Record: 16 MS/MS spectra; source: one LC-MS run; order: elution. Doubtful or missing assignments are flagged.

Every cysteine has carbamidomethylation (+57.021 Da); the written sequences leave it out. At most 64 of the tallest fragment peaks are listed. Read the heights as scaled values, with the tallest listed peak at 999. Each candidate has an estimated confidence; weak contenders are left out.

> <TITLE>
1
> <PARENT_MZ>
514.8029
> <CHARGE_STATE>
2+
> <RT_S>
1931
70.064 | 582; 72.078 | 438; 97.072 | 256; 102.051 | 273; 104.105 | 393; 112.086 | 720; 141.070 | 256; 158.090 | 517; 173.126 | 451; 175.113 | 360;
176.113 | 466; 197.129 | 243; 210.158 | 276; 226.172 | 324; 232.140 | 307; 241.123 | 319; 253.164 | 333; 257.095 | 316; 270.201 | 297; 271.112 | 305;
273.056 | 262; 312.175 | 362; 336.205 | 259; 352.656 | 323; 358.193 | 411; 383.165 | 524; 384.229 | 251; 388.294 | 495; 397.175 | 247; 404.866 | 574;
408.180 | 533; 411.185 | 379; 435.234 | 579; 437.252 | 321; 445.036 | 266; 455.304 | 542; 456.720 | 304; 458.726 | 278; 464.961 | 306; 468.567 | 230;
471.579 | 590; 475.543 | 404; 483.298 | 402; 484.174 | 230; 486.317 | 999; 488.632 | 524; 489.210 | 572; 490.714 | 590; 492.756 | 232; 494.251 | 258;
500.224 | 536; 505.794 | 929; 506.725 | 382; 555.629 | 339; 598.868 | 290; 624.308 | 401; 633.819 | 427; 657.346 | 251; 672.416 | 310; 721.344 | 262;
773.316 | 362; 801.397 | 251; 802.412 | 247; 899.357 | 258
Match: unassigned

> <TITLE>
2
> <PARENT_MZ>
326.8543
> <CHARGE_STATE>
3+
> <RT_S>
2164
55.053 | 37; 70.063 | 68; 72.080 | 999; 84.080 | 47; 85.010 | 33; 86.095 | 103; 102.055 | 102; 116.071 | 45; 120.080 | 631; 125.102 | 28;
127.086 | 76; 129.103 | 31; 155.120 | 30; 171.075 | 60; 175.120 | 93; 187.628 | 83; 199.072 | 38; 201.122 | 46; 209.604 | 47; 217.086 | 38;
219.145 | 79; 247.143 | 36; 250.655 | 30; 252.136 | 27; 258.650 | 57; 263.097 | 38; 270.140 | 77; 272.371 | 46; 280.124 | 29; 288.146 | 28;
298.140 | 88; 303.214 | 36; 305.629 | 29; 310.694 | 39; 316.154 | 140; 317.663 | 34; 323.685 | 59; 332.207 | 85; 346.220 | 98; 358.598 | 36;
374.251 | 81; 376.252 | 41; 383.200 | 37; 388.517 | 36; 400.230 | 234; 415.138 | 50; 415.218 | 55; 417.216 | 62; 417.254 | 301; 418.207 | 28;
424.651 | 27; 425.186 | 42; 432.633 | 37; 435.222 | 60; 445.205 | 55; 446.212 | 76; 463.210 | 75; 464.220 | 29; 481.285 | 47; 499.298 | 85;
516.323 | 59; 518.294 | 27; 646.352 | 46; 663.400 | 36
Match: ESVFVAK[+43.0058]R (0.90)
PTMs: carbamylation on K7 | Residues whose order the peaks leave open: E1-S2
Marked peaks:
ion	m/z
y1+ +R	175.120
y2+ +K[+43.0058]	346.220
y3+ +A	417.254
y4+ +V	516.323
y5+ +F	663.400
y5++	332.207
b2+ +ES	217.086
b3+ +V	316.154
b4+ +F	463.210
y3-NH3+	400.230
y4-NH3+	499.298
y5-NH3++	323.685
b2-H2O+	199.072
b3-H2O+	298.140
b4-H2O+	445.205
a1+	102.055
a4+	435.222
Imm-V	72.080
Imm-F	120.080

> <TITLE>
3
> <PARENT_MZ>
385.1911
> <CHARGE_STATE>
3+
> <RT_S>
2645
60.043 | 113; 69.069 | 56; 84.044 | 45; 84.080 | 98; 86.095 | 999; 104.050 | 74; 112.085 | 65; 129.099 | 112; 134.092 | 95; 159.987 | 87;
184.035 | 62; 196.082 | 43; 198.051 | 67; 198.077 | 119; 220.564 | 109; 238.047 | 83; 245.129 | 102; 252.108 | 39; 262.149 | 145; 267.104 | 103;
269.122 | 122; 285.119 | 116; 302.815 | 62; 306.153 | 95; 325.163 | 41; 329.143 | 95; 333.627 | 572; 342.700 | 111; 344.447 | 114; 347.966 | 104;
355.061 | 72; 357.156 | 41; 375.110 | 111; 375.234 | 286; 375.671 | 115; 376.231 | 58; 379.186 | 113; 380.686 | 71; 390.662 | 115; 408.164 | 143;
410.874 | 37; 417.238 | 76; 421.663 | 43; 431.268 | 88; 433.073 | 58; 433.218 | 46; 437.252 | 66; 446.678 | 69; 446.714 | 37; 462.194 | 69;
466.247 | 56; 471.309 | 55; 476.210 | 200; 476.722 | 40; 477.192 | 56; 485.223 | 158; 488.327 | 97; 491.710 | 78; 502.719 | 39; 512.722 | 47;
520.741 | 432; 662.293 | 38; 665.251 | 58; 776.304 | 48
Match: IAQEADLLSR, carrying a calcium ion in place of two protons (+37.947 Da) at an undetermined site (0.90)
Marked peaks:
ion	m/z
y2+ +SR	262.149
y3+ +L	375.234
y4+ +L	488.327
y8++	485.223
y9++ +A	520.741
y2-NH3+	245.129
y8-H2O++	476.210
p-H2O+++	379.186
Imm-Q-NH3	84.044
Imm-L/I	86.095

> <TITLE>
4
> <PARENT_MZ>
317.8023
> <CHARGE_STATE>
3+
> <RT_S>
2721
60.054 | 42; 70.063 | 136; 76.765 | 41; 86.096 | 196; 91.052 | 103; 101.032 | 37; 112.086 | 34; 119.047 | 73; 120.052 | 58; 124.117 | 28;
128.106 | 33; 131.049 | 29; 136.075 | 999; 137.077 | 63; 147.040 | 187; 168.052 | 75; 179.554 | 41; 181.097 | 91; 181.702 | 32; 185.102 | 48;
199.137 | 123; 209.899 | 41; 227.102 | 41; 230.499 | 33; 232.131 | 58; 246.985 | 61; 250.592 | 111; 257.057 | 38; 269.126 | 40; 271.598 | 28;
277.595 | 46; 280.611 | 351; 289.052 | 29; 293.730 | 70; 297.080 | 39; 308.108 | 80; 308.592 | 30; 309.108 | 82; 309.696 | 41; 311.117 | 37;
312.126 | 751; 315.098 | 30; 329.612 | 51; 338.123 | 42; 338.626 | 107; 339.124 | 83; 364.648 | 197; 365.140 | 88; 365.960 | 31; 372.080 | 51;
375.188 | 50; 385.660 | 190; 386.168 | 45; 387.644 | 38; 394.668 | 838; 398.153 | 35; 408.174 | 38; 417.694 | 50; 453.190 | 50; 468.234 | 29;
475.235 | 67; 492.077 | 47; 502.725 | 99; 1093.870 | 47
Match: YLDFAER with a calcium ion in place of two protons (+37.947 Da); the site is not settled (0.60)
Marked peaks:
ion	m/z
y4++	280.611
y5++ +D	338.123
y6++ +L	394.668
y5-NH3++	329.612
y6-H2O++	385.660
p-NH3+++	312.126
Imm-L/I	86.096
Imm-R-NH3	112.086
Imm-Y	136.075
Imm-Y 13C	137.077

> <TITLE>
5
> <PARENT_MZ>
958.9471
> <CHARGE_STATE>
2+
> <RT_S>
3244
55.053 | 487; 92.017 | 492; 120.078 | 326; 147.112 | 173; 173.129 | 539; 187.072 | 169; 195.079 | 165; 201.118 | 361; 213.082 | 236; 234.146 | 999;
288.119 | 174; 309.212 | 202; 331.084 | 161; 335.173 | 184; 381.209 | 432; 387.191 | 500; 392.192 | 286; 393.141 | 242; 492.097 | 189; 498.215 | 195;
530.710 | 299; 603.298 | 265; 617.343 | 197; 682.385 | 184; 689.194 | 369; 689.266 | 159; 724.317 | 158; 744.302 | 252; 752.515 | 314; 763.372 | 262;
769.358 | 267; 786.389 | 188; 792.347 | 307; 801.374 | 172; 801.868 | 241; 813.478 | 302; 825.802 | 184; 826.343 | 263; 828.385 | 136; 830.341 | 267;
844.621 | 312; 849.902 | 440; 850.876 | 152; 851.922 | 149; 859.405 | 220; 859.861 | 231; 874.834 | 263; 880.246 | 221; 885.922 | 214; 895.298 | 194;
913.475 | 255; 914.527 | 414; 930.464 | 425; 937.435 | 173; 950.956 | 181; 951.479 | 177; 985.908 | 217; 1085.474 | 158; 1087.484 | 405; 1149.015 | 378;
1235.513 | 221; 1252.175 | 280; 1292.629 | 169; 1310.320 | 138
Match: TVDASENINPGDTVTFSK and a sodium ion in place of a proton (+21.982 Da), position not fixed by the fragments (0.40)
Marked peaks:
ion	m/z
y1+ +K	147.112
y2+ +S	234.146
y3+ +F	381.209
y6+ +TVT	682.385
y9+ +PGD	951.479
y12+ +NIN	1292.629
y15++ +ASE[+21.9819]	801.374
b4+	387.191
b12+	1235.513
a2+	173.129
Imm-F	120.078

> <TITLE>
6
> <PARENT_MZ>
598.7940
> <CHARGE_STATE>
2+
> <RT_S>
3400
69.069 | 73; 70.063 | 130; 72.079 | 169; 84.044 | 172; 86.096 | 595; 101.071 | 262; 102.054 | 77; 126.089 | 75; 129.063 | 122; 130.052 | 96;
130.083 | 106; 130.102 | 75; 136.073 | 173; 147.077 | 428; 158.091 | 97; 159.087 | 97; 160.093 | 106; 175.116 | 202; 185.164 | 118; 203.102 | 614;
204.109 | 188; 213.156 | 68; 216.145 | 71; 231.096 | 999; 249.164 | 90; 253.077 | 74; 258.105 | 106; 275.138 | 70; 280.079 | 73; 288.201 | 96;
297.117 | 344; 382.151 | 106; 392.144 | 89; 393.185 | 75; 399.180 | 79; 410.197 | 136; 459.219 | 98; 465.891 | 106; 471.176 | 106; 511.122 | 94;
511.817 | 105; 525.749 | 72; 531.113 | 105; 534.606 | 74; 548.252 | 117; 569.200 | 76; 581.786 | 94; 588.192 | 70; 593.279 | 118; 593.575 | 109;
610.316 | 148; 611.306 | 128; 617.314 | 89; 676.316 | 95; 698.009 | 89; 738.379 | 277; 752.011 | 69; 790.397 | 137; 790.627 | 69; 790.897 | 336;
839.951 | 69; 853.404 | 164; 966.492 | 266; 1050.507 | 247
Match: no peptide assigned

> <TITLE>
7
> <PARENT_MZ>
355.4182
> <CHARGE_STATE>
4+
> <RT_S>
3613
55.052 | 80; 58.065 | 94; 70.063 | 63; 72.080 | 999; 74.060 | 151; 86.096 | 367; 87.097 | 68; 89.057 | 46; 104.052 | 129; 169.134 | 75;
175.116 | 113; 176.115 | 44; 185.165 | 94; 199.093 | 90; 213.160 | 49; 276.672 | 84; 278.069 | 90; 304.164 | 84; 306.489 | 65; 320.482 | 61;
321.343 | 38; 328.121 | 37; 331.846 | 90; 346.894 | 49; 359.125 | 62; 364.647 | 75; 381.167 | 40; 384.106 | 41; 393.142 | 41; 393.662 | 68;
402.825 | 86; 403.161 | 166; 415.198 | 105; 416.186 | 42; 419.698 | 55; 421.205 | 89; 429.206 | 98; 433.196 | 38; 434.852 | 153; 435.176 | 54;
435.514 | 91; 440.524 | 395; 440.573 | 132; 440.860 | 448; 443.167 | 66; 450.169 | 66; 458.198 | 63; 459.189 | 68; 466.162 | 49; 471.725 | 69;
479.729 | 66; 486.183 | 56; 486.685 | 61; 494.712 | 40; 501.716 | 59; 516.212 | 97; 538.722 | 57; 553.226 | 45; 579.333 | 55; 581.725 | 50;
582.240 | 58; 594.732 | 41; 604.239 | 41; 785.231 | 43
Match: no reliable match

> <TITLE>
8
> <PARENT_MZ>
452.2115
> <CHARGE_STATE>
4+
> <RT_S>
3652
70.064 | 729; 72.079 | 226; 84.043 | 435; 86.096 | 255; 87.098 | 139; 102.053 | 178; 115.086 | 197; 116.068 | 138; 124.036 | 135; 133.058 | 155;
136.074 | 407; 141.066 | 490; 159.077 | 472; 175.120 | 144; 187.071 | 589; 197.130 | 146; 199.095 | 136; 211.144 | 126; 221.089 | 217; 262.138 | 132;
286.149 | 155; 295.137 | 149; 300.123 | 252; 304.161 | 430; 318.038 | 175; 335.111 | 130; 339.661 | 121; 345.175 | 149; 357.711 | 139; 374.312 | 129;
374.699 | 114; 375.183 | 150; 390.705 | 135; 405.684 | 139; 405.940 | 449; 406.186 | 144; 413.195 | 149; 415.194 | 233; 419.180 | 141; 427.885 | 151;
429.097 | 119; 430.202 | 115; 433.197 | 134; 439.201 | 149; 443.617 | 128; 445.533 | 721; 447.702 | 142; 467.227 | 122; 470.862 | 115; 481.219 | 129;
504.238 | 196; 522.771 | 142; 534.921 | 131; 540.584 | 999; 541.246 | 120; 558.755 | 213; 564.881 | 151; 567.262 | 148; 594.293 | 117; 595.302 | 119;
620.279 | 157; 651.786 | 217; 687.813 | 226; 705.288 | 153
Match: none found

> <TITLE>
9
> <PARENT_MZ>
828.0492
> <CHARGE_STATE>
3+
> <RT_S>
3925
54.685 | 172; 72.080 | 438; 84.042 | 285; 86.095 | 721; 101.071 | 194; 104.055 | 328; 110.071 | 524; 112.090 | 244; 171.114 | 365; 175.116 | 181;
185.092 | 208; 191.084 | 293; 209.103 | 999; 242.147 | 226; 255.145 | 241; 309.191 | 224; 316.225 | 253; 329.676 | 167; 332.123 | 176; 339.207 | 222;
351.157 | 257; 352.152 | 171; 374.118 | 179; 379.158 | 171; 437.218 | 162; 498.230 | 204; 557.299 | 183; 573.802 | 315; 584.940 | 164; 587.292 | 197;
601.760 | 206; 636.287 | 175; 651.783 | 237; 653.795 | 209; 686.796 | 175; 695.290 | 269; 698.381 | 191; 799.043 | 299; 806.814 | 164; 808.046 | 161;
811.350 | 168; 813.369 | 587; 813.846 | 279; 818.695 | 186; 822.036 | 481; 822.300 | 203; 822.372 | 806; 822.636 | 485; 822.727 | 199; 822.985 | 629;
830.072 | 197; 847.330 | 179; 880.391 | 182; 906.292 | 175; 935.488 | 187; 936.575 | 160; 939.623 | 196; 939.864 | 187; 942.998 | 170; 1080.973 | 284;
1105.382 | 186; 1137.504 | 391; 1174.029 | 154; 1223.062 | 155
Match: unknown

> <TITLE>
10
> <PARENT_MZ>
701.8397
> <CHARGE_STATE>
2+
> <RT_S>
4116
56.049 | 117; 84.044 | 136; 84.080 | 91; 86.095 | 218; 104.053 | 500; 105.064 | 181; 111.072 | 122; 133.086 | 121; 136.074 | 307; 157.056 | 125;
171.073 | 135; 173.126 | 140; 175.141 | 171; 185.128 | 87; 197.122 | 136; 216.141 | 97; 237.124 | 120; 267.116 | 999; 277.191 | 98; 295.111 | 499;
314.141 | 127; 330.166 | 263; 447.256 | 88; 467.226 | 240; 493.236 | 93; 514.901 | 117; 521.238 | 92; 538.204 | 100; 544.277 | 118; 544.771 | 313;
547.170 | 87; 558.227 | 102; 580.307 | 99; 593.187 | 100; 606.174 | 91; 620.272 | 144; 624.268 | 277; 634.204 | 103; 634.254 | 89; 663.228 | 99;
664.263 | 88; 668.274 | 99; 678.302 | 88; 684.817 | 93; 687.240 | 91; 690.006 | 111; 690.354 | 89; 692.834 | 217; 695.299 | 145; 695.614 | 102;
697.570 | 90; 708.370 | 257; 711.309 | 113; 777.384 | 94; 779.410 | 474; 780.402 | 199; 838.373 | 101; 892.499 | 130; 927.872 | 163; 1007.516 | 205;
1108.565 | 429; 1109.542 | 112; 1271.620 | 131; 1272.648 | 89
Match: MYTDLAQLYER (0.99)
PTMs: none | Residues whose order the peaks leave open: Y9-R11
Marked peaks:
ion	m/z
y3+ +YER	467.226
y4+ +L	580.307
y5+ +Q	708.370
y6+ +A	779.410
y7+ +L	892.499
y8+ +D	1007.516
y9+ +T	1108.565
y10+ +Y	1271.620
b2+ +MY	295.111
b5+ +TDL	624.268
b6+ +A	695.299
y5-H2O+	690.354
a2+	267.116
p-H2O++	692.834
int. LA	185.128
int. TDL	330.166
Imm-E-H2O	84.044
Imm-L/I	86.095
Imm-M	104.053
Imm-Y	136.074

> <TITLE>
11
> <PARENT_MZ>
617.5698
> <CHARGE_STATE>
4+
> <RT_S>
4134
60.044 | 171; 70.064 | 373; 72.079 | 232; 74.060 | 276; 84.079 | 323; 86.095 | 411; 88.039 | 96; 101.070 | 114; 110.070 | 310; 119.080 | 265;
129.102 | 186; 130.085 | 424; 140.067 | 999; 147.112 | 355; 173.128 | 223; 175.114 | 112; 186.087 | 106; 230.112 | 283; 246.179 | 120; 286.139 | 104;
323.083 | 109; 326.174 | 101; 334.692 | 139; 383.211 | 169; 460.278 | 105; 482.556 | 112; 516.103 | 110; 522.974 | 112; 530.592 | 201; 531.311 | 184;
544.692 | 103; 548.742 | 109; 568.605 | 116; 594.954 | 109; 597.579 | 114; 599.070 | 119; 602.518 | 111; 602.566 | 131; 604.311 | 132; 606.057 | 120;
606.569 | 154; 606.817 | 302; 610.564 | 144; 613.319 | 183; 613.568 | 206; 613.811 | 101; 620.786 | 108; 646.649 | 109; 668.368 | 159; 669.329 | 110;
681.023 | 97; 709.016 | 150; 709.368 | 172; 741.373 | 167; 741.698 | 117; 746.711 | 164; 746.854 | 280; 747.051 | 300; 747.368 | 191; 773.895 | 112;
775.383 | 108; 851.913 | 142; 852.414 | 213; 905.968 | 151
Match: TQLSDLSEPVRVEPLPHADVVK plus a calcium ion in place of two protons (+37.947 Da), site not determined (0.40)
Marked peaks:
ion	m/z
y1+ +K	147.112
y1++	74.060
y2+ +V	246.179
y3++ +V	173.128
y4+ +D	460.278
y5+ +A	531.311
y6+ +H	668.368
y6++	334.692
y7++ +P	383.211
y19+++	709.016
y20+++ +L	746.711
b2+ +TQ	230.112
b13++	746.854
b15++ +PL	851.913
b20+++	741.373
y1-H2O+	129.102
y1-NH3+	130.085
b3-NH3+	326.174
p-NH3++++	613.319
int. ADV	286.139
Imm-S	60.044
Imm-P	70.064
Imm-V	72.079
Imm-K-NH3	84.079
Imm-L/I	86.095
Imm-D	88.039
Imm-Q	101.070
Imm-H	110.070
p-NH3++++ 13C	613.568
y20+++ 13C	747.051
b15++ 13C	852.414

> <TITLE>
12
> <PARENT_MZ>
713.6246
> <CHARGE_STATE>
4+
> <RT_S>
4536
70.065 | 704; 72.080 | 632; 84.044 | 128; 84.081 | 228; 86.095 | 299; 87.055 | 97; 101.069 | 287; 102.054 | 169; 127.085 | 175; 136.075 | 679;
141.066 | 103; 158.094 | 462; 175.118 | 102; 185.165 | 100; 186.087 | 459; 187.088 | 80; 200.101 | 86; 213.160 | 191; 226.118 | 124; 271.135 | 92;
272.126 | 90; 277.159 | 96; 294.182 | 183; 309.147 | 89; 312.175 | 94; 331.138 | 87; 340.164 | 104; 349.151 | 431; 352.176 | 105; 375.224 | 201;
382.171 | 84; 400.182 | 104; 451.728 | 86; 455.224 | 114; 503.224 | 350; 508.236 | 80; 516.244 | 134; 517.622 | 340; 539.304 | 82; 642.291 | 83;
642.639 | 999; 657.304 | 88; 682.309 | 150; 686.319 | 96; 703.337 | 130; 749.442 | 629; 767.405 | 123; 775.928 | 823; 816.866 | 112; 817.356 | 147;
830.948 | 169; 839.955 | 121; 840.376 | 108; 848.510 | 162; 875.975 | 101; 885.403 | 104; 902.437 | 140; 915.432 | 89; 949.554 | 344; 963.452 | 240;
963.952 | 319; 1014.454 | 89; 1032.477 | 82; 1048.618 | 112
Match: NAYLDGPK[+43.0058]EAAQPAGNYVTVPLNIHR (0.85)
PTMs: carbamylation on K8 | Residues whose order the peaks leave open: N1-A2, L4-K8, P13-Y17, P21-L22, N23-I24
Marked peaks:
ion	m/z
y1+ +R	175.118
y2+ +H	312.175
y4+ +NI	539.304
y6+ +PL	749.442
y6++	375.224
y7+ +V	848.510
y8+ +T	949.554
y9+ +V	1048.618
y14++	775.928
y14+++	517.622
y15++ +Q	839.955
b2+ +NA	186.087
b3+ +Y	349.151
b8+	902.437
b8++	451.728
b9++ +E	516.244
y14-NH3++	767.405
y15-H2O++	830.948
b3-H2O+	331.138
b8-NH3+	885.403
b9-NH3+	1014.454
a1+	87.055
a2+	158.094
int. AQ	200.101
int. QP	226.118
int. EAA	272.126
int. PAGN	340.164
int. EAAQ	400.182
int. GPK[+43.0058]E	455.224
int. PAGNY	503.224
Imm-P	70.065
Imm-V	72.080
Imm-E-H2O	84.044
Imm-L/I	86.095
Imm-E	102.054
Imm-Y	136.075

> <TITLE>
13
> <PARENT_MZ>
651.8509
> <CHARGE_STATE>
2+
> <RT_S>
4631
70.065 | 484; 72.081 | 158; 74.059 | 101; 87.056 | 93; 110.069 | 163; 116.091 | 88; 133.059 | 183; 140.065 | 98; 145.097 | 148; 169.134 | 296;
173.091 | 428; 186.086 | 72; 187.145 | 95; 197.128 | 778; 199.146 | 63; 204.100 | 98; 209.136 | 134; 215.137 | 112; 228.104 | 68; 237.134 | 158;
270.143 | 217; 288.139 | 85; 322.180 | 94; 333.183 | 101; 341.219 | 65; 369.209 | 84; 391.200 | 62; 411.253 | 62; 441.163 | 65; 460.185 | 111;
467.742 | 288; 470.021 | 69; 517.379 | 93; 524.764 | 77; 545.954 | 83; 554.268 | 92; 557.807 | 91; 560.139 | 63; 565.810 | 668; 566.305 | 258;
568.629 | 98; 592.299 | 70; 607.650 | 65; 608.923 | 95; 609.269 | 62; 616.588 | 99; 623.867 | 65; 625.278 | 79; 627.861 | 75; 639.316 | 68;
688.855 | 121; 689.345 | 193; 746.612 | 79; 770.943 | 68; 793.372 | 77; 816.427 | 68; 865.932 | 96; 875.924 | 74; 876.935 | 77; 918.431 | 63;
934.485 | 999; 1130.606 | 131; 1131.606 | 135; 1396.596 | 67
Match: not identified

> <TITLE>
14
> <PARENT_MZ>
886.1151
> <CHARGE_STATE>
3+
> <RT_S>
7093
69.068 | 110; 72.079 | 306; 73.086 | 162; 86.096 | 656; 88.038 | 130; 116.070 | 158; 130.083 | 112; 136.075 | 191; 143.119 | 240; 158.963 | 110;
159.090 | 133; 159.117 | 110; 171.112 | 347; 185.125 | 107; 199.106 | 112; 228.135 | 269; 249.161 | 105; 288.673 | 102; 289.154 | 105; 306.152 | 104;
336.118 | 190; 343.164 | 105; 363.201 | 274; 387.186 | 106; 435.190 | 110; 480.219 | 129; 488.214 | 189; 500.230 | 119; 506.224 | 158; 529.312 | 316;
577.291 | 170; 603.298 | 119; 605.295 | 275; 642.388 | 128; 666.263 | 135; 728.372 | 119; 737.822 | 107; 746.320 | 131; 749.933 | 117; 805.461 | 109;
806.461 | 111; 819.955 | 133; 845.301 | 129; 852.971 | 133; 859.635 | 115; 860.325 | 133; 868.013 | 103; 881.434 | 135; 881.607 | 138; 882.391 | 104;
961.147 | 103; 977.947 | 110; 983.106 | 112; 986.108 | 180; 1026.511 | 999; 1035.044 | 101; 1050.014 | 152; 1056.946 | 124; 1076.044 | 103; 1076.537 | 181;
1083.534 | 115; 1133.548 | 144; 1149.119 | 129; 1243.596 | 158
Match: VAGYDVPYPLYALEDYYLPSVAR with a sodium ion in place of a proton (+21.982 Da); the site is not settled (0.40)
Marked peaks:
ion	m/z
y5+	529.312
y6+ +L	642.388
y7+ +Y	805.461
y9+ +DY	1083.534
y17++	1026.511
y18++ +V	1076.044
y19++ +D	1133.548
y21++ +GY	1243.596
b2+ +VA	171.112
b3+ +G	228.135
b5+ +YD	506.224
b6+ +V	605.295
b5-H2O+	488.214
a2+	143.119
int. GYD	336.118
int. GYDV	435.190
Imm-V	72.079
Imm-L/I	86.096
Imm-D	88.038
Imm-Y	136.075
y7+ 13C	806.461
y18++ 13C	1076.537

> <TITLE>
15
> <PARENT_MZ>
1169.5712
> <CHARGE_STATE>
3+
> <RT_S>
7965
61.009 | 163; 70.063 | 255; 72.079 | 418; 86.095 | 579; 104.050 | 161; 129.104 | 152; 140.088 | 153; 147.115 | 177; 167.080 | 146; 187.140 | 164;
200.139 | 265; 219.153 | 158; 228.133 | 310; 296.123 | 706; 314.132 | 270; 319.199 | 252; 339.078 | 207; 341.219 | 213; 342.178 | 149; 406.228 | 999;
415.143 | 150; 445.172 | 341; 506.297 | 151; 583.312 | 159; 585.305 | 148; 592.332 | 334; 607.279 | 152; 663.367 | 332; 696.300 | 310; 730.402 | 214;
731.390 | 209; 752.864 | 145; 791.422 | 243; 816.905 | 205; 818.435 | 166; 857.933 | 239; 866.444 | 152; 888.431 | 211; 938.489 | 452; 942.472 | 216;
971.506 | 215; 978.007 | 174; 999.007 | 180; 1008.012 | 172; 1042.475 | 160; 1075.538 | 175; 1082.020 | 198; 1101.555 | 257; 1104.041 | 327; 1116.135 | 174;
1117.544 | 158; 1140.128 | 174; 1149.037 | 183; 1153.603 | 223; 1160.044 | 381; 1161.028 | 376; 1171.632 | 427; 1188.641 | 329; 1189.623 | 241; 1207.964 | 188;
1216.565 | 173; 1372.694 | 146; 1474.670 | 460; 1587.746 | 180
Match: NLLQNFSK[+43.0058]SLPSEMVSTIEDEYFQASVSTAK (0.85)
PTMs: carbamylation on K8 | Residues whose order the peaks leave open: N1-L2, Q4-N5, S7-S9, P11-M14, S16-T17, E19-E21, S26-V27, T29-A30
Marked peaks:
ion	m/z
y1+ +K	147.115
y3+ +TA	319.199
y4+ +S	406.228
y6+ +SV	592.332
y7+ +A	663.367
y8+ +Q	791.422
y9+ +F	938.489
y10+ +Y	1101.555
y13+ +EDE	1474.670
y14+ +I	1587.746
y16++ +ST	888.431
y21++	1160.044
y22++ +L	1216.565
b2+ +NL	228.133
b3+ +L	341.219
b5+ +QN	583.312
b6+ +F	730.402
b9+ +SK[+43.0058]S	1075.538
b10+ +L	1188.641
b14++	816.905
b15++ +V	866.444
y11-NH3++	607.279
b8-NH3+	971.506
b10-NH3+	1171.632
b15-NH3++	857.933
b18-H2O++	1008.012
a2+	200.139
int. PSE-H2O	296.123
int. PSE	314.132
int. PSEM	445.172
Imm-P	70.063
Imm-V	72.079
Imm-L/I	86.095
Imm-M	104.050

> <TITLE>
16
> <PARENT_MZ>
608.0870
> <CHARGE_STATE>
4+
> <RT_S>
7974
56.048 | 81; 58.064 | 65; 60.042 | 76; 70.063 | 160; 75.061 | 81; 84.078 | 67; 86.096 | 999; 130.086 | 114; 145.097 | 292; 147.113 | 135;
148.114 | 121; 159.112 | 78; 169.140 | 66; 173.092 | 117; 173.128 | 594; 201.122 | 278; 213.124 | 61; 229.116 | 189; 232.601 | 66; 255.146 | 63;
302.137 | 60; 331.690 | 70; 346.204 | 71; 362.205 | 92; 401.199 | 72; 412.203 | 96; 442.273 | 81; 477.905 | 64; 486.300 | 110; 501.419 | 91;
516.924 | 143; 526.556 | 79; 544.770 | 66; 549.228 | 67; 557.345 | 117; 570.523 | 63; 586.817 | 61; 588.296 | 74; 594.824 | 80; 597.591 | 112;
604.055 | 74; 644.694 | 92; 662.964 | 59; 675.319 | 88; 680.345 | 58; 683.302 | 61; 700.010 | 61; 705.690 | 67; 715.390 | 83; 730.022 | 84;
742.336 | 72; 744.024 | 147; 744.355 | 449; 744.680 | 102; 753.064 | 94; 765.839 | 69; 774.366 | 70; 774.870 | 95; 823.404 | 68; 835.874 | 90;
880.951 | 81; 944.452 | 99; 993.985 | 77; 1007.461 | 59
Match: TAIDPVQSVVDRLDVLIALTPR + a potassium ion in place of a proton (+37.956 Da) (site open) (0.30)
Marked peaks:
ion	m/z
y4+	486.300
y5+ +A	557.345
y17+++	644.694
y19+++ +DP	715.390
b2+ +TA	173.092
b4+ +ID	401.199
b14++	774.366
y2-NH3+	255.146
a2+	145.097
Imm-P	70.063
Imm-L/I	86.096
b14++ 13C	774.870

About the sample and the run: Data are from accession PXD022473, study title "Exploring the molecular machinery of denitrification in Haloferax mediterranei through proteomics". Sample from Haloferax mediterranei ATCC 33500. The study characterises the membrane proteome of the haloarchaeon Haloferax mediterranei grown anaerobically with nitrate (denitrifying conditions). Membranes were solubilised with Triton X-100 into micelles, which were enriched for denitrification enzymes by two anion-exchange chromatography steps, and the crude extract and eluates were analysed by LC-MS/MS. The sample: strain: R-4 (ATCC 33500); material: membrane fraction (detergent micelles); genotype: wild type; treatment: anaerobic with 50 mM nitrate (denitrifying); time: 6 days anaerobic incubation; medium: 20% salt water with 0.5% yeast extract; extract: Triton X-100 solubilised membrane proteins; method: reversed-phase peptide LC, positive ESI QTOF, Auto MS/MS. The proteins underwent trypsin digestion. Precursor fragmentation: CID.